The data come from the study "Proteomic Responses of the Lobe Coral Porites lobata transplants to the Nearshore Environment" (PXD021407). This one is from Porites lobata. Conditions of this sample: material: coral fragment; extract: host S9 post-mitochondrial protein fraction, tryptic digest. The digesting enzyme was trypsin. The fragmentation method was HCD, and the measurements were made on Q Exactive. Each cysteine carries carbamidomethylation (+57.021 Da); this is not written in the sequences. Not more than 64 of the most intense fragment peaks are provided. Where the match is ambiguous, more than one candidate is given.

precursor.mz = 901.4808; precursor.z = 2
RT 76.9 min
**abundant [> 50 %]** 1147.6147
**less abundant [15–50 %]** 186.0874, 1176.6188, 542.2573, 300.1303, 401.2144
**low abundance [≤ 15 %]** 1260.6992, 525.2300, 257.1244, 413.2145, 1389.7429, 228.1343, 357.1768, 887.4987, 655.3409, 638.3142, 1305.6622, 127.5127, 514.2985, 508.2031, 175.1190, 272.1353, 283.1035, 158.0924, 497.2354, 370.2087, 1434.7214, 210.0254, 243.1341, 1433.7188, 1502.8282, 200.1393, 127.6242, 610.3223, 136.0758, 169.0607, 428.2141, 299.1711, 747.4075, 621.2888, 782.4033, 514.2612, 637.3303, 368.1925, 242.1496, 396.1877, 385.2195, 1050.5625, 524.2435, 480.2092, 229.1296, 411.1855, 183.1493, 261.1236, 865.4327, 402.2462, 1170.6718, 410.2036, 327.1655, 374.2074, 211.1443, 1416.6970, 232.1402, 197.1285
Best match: NANLEIPYPYLLPER 99%
Modified residues: none | Explained intensity: 76% | Bonds covered: 10 of 14 | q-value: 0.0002 | Neutral mass: 1800.947 Da | Stretches of unproven order: N1-A2, P9-L11, P13-E14
Fragment matches:
1147.6147 y9
186.0874 b2
542.2573 b5
300.1303 b3
401.2144 y3
1260.6992 y10
525.2300 b5-NH3
413.2145 b4
1389.7429 y11
228.1343 int NL
357.1768 int NLE
887.4987 y7
655.3409 b6
638.3142 b6-NH3
514.2985 y4
175.1190 y1
272.1353 a3
283.1035 b3-NH3
158.0924 a2
243.1341 int LE
1502.8282 y12
200.1393 int NL-CO
136.0758 immonium Y
169.0607 b2-NH3
428.2141 int ANLE
299.1711 int ANL
747.4075 int PYPYLL
514.2612 a5
637.3303 b6-H2O
396.1877 b4-NH3
385.2195 a4
1050.5625 y8
524.2435 b5-H2O
183.1493 int IP-CO
261.1236 int PY
374.2074 int IPY
211.1443 int IP